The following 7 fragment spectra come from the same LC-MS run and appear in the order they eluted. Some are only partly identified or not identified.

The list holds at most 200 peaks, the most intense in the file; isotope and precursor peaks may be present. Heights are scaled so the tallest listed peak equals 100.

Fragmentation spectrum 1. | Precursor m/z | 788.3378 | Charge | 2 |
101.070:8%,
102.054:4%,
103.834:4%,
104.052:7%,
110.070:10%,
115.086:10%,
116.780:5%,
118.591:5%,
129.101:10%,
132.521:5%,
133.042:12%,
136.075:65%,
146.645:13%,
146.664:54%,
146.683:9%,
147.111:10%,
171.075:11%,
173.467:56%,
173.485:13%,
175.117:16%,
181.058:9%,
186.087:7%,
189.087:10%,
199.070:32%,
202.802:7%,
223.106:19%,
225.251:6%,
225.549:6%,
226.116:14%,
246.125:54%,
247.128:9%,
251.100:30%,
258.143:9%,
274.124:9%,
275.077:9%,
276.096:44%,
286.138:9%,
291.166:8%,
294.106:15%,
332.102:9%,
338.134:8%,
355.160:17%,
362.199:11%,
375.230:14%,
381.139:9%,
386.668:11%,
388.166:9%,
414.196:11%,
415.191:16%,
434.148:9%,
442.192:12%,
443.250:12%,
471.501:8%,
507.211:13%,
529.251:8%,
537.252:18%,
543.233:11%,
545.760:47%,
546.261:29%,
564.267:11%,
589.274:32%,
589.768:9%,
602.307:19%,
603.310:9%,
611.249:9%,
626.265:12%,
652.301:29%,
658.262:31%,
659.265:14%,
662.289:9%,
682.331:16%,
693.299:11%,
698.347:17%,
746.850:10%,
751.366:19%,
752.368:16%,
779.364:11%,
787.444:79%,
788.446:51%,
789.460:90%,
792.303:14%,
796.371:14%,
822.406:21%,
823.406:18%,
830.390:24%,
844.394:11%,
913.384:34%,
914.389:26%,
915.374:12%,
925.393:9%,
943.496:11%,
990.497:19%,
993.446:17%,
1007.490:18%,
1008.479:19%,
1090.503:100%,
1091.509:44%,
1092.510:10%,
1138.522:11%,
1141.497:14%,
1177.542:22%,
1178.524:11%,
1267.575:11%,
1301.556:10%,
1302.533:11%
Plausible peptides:
- C[+57.0215]IC[+57.0215]NIGYESDASGK picked at isotope +2 75%
Neutral mass: 1574.661 Da (M+2 peak)
Explained peaks:
136.075: imm Y
246.125: a2
913.384: y9
914.389: y9 13C
1008.479: y10-18
133.042: a1
362.199: y4
564.267: y6
693.299: y7
129.101: y1-18
147.111: y1
247.128: a2 13C
274.124: b2
434.148: b3
291.166: y3
102.054: imm E

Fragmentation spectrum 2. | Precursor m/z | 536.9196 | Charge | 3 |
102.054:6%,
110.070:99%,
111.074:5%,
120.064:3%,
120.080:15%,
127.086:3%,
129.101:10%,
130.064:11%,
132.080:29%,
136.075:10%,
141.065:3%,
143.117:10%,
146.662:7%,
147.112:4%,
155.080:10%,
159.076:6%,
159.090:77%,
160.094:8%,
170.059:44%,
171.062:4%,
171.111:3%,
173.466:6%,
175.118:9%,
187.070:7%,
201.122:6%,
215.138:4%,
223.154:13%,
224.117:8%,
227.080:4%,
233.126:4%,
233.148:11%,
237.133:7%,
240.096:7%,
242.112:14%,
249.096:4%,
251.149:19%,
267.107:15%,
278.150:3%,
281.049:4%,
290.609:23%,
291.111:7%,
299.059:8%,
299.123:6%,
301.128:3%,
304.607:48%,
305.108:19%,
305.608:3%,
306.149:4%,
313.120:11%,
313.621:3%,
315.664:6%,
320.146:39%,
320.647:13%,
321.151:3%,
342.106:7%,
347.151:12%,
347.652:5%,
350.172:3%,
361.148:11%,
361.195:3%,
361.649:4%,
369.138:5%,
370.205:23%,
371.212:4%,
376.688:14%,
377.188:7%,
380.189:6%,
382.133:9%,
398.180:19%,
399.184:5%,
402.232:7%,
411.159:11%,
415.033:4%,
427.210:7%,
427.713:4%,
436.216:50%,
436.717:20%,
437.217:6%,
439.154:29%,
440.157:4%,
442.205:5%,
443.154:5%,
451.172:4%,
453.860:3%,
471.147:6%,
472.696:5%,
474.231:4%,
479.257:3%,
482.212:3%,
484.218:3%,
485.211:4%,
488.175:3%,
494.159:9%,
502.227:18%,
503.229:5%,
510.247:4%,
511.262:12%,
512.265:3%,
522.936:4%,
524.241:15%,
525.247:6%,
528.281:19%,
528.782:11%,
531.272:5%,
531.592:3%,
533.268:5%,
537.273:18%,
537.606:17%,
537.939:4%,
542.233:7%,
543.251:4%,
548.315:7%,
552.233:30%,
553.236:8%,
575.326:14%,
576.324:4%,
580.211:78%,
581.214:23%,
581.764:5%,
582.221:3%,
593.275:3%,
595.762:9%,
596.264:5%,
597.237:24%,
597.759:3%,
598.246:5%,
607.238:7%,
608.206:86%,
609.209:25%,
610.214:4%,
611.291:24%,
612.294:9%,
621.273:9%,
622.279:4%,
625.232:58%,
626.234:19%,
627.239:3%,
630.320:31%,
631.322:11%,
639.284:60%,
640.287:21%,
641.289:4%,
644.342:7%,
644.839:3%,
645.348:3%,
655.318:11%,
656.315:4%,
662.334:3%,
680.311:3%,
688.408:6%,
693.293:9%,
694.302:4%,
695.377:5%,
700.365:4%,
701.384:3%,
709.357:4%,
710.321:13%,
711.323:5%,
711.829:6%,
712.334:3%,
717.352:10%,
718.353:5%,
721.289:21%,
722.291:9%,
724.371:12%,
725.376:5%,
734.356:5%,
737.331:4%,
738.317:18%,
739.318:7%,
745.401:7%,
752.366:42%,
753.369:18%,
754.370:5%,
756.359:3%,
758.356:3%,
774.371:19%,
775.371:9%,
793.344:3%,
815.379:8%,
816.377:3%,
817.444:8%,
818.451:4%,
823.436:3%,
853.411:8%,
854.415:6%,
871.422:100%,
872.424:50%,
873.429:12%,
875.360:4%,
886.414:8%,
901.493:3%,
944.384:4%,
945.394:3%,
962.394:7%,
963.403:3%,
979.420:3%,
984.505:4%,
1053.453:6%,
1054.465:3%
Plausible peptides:
- WGDEHIPGSPYHIT 99%
Elemental formula: C74H101N19O22
Neutral mass: 1607.737 Da
Explained peaks:
871.422: y8
110.070: imm H
159.090: imm W
639.284: int(PGSPYH)
625.232: b5
872.424: y8 13C
436.216: y8^2
630.320: y5
439.154: int(GDEH)
597.237: a5
370.205: y3
640.287: int(PGSPYH) 13C
436.717: y8^2 13C
774.371: y7
626.234: b5 13C
398.180: int(PYH)
502.227: int(PGSPY)
738.317: b6
242.112: int(PGS)
710.321: a6
873.429: y8 13C2
511.262: int(PYHI)
233.148: y2
313.120: b5^2
631.322: y5 13C
136.075: imm Y
717.352: y6
775.371: y7 13C
382.133: int(DEH)
853.411: y8-18
160.094: imm W 13C
427.210: y8-18^2
739.318: b6 13C
711.829: y13^2
380.189: int(EHI)
437.217: y8^2 13C2
315.664: y5^2
102.054: y1-18
854.415: y8-18 13C
399.184: int(PYH) 13C
718.353: y6 13C
711.323: a6 13C
111.074: imm H 13C
533.268: y4
503.229: int(PGSPY) 13C
641.289: int(PGSPYH) 13C2
984.505: y9
215.138: y2-18
371.212: y3 13C
440.157: int(GDEH) 13C
485.211: int(SPYH)
427.713: y8-18^2 13C
712.334: y13^2 13C
979.420: b9
313.621: b5^2 13C
120.064: y1
350.172: y6-18^2
512.265: int(PYHI) 13C
627.239: b5 13C2
488.175: b4
756.359: y7-18

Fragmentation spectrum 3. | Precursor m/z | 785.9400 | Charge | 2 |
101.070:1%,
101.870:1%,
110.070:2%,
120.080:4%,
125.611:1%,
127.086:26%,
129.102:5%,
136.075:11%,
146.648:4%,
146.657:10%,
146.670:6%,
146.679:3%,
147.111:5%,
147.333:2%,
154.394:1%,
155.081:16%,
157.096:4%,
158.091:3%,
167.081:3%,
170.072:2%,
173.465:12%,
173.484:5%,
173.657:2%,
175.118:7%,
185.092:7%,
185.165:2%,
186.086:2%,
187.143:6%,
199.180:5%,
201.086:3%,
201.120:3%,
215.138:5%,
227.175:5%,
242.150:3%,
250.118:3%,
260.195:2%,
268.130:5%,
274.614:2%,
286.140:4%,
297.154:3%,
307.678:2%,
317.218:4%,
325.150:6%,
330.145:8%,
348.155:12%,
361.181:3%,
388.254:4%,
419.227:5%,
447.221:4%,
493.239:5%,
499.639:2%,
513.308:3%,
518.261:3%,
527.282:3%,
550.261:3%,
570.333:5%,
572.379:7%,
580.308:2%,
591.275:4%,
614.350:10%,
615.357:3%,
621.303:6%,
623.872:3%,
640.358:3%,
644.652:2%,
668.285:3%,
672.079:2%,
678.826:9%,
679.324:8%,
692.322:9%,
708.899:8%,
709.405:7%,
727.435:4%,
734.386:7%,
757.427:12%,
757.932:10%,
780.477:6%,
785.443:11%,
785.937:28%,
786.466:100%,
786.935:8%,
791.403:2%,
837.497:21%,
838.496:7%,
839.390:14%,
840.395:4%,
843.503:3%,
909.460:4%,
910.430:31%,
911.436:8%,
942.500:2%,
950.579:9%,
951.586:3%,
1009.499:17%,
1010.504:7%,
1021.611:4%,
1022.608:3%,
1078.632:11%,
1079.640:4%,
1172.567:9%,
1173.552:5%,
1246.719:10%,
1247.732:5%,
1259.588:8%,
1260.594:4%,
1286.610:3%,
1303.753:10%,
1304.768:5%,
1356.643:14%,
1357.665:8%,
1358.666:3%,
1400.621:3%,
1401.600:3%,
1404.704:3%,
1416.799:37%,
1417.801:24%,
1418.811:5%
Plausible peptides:
- GPP[+15.9949]GPAGAIGPIGPAGIR 90%
Elemental formula: C70H115N21O20
Neutral mass: 1569.865 Da
Explained peaks:
1416.799: y16
785.937: precursor^2
127.086: a2
1417.801: y16 13C
837.497: y9
155.081: b2
757.427: y17^2
1078.632: y12
757.932: y17^2 13C
1303.753: y15
1246.719: y14
950.579: y10
708.899: y16^2
709.405: y16^2 13C
838.496: y9 13C
734.386: b9
175.118: y1
780.477: y8
325.150: b4
621.303: b8
1247.732: y14 13C
1304.768: y15 13C
1418.811: y16 13C2
268.130: b3
493.239: b6
570.333: y6
1079.640: y12 13C
1021.611: y11
951.586: y10 13C
1022.608: y11 13C
550.261: b7
158.091: y1-17
297.154: a4
623.872: y14^2
242.150: int(GAI)
250.118: b3-18
513.308: y5
791.403: b10

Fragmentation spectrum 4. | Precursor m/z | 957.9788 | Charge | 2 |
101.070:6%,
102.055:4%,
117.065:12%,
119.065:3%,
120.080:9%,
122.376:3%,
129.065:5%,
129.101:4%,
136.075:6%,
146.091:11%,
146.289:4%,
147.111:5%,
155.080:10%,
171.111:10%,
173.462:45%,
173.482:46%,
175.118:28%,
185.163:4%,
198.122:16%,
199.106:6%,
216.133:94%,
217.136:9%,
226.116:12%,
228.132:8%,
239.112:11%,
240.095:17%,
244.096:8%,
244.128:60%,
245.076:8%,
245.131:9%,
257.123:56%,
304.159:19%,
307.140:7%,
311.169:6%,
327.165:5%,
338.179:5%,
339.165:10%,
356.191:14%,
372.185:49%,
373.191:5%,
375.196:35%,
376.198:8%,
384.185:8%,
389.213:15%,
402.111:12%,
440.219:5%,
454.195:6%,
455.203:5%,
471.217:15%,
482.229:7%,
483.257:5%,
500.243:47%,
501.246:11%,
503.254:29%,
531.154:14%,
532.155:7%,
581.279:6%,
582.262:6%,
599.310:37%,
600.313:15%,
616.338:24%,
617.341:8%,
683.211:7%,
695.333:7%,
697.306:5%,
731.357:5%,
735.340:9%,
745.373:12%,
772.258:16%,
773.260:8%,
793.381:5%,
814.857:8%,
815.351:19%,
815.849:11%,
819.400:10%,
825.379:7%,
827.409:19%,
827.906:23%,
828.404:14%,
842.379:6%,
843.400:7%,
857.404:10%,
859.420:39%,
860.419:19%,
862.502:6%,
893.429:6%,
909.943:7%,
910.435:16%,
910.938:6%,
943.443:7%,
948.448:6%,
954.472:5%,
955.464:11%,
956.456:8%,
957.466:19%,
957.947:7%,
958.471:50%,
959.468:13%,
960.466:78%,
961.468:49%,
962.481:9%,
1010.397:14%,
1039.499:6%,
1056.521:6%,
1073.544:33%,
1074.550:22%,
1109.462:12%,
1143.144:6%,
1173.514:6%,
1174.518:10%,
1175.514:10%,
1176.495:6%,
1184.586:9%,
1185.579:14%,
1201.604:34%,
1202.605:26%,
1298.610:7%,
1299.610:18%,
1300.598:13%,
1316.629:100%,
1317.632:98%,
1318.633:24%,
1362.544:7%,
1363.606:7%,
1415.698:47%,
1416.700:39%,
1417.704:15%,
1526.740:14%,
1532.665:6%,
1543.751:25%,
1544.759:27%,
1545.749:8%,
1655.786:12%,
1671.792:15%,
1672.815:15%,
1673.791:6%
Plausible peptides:
- [+57.0215]-SVQQVDQLTNELQAER 70%
Neutral mass: 1913.943 Da
Explained peaks:
1316.629: y11
1317.632: y11 13C
216.133: a2
960.466: y8
244.128: b2
257.123: int(QQ)
961.468: y8 13C
372.185: b3
1415.698: y12
500.243: b4
859.420: y7
1416.700: y12 13C
599.310: b5
375.196: y3
1201.604: y10
1073.544: y9
503.254: y4
175.118: y1
1544.759: y13 13C
1202.605: y10 13C
1543.751: y13
616.338: y5
1318.633: y11 13C2
827.906: y14-17^2
1074.550: y9 13C
860.419: y7 13C
304.159: y2
827.409: y14-18^2
1299.610: b11
600.313: b5 13C
1417.704: y12 13C2
471.217: int(QQVD)
828.404: y14-17^2 13C
356.191: int(VQQ)
1526.740: y13-17
1185.579: y10-17 13C
226.116: b2-18
745.373: y6
117.065: a1
501.246: b4 13C
1184.586: y10-17
245.131: b2 13C
217.136: a2 13C
1545.749: y13 13C2
228.132: int(VQ)
376.198: y3 13C
617.341: y5 13C
1298.610: y11-18
943.443: y8-17
482.229: b4-18
1056.521: b9
101.070: imm Q
1039.499: b9-17
697.306: b6-17
373.191: b3 13C
102.055: imm E

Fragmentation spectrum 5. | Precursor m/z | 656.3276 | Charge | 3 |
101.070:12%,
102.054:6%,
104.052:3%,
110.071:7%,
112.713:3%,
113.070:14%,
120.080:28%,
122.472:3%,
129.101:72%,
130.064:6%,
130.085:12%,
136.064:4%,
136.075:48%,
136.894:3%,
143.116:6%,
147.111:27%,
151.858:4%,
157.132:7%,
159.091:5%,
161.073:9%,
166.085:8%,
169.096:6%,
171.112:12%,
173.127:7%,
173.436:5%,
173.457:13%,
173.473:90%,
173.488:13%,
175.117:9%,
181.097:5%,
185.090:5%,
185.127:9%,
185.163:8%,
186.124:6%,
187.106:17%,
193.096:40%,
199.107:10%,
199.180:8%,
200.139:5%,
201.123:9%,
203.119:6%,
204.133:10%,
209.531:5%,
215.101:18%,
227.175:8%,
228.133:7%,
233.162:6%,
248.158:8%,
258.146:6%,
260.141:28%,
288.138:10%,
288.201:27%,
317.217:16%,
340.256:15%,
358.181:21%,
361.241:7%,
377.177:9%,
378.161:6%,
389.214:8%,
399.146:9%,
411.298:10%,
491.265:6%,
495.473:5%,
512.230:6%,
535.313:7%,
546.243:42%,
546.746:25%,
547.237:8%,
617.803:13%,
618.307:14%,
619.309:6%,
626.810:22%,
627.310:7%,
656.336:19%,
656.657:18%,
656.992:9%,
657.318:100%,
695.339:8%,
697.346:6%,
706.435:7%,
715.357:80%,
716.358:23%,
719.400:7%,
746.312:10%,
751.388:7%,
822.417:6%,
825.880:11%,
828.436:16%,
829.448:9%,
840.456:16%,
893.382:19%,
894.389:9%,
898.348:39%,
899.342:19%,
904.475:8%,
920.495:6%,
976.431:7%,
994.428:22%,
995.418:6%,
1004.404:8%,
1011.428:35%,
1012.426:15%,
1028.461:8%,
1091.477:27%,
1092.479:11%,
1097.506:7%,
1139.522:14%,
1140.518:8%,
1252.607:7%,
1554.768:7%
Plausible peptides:
- DN[-17.0265]GDLREDLKLPEGDLGK 35%
Neutral mass: 1965.961 Da
Explained peaks:
715.357: y7
129.101: y1-18
898.348: b8
1011.428: b9
147.111: y1
716.358: y7 13C
626.810: b11^2
358.181: y7^2
187.106: y2-17
317.217: y3
828.436: y8
840.456: y15-18^2
1012.426: b9 13C
618.307: y6
1139.522: b10
617.803: b11-18^2
130.085: y1-17
825.880: b15^2
204.133: y2
399.146: int(PEGD)
1140.518: b10 13C
1252.607: b11
535.313: y10^2
627.310: b11^2 13C
102.054: imm E
697.346: y7-18
619.309: y6 13C
512.230: int(PEGDL)
186.124: y2-18

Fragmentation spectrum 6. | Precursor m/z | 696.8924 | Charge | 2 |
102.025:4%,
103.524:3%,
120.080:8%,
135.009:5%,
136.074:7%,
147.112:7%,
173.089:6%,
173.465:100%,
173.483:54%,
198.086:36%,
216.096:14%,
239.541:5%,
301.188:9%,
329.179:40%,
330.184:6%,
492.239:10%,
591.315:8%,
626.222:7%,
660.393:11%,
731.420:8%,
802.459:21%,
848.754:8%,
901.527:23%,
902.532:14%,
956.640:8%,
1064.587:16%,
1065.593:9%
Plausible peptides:
- [+43.0058]-TALYVAAVETLAK 90%
Elemental formula: C63H105N15O20
Neutral mass: 1391.770 Da
Explained peaks:
329.179: b3
198.086: b2-18
901.527: y9
802.459: y8
1064.587: y10
902.532: y9 13C
216.096: b2
660.393: y6
492.239: b4
301.188: a3
1065.593: y10 13C
591.315: b5
731.420: y7
136.074: imm Y
147.112: y1
330.184: b3 13C

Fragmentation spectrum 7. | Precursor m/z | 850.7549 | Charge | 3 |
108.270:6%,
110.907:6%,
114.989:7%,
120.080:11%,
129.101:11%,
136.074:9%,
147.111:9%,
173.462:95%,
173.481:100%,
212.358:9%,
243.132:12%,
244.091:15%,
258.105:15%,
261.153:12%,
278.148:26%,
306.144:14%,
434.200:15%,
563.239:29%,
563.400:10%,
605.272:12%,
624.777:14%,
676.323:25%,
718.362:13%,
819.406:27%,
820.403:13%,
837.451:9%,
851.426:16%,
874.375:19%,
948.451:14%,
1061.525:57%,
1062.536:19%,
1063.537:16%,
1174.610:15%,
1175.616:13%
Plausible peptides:
- [+57.0215]-TFQELSELNEQILETLDDEVK 65%
Neutral mass: 2549.243 Da
Explained peaks:
1061.525: y9
563.239: b4
819.406: y7
278.148: a2
676.323: b5
874.375: b7-18
1062.536: y9 13C
1063.537: y9 13C2
1174.610: y10
434.200: b3
244.091: int(NE)
258.105: int(QE)
948.451: y8
306.144: b2
1175.616: y10 13C
718.362: y6
820.403: y7 13C
243.132: int(EL)
605.272: y5
129.101: y1-18
120.080: imm F
147.111: y1

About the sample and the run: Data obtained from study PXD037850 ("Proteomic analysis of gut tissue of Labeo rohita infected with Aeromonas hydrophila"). The analysed material came from Labeo rohita. Sample conditions: material: intestine tissue; treatment: vehicle (PBS injection); time: 48 hours post infection. Protein cleavage by trypsin. MS instrument: Orbitrap Fusion | fragmentation: HCD.